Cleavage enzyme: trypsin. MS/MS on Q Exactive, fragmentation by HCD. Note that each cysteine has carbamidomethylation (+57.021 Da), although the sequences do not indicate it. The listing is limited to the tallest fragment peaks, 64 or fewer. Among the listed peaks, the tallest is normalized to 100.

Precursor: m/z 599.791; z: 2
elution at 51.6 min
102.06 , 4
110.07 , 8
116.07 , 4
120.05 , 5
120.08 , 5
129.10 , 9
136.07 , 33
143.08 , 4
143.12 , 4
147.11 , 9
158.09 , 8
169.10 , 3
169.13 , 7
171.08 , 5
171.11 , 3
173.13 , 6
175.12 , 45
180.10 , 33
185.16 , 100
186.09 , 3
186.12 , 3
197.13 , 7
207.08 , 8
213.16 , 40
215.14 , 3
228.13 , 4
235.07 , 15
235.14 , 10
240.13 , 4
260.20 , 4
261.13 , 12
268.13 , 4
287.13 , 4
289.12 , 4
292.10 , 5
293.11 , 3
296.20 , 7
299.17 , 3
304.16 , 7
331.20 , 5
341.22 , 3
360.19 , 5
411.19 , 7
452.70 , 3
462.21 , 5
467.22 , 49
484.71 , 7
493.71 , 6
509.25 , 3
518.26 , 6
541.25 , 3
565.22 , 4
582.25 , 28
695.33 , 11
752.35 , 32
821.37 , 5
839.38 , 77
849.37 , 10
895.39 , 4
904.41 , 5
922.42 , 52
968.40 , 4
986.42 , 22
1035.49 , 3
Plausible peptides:
1. VLM[Oxidation]SGLDYER (prob. 99%)
Mods: oxidation on M3
Chemical formula: C51H83N13O18S
Monoisotopic mass: 1197.5700 Da
Share of listed intensity explained: 76%
Bond coverage: 8 of 9
Precursor neutral mass: 1197.567 Da
Stretches of unproven order: V1-L2
Peak identities: [(175.12, "y1"), (304.16, "y2"), (467.22, "y3"), (582.25, "y4"), (695.33, "y5"), (752.35, "y6"), (839.38, "y7"), (986.42, "y8"), (493.71, "y8++"), (213.16, "b2"), (360.19, "b3"), (158.09, "y1-NH3"), (287.13, "y2-NH3"), (565.22, "y4-NH3"), (821.37, "y7-H2O"), (411.19, "y7-H2O++"), (922.42, "y8-CH4SO"), (968.40, "y8-H2O"), (484.71, "y8-H2O++"), (541.25, "y9-H2O++"), (296.20, "b3-CH4SO"), (185.16, "a2"), (143.12, "int(GL-CO)"), (171.11, "int(GL)"), (207.08, "int(M[Oxidation]S-CO)"), (235.07, "int(M[Oxidation]S)"), (261.13, "int(LM[Oxidation])"), (292.10, "int(M[Oxidation]SG)"), (293.11, "int(YE)"), (102.06, "imm E"), (136.07, "imm Y")]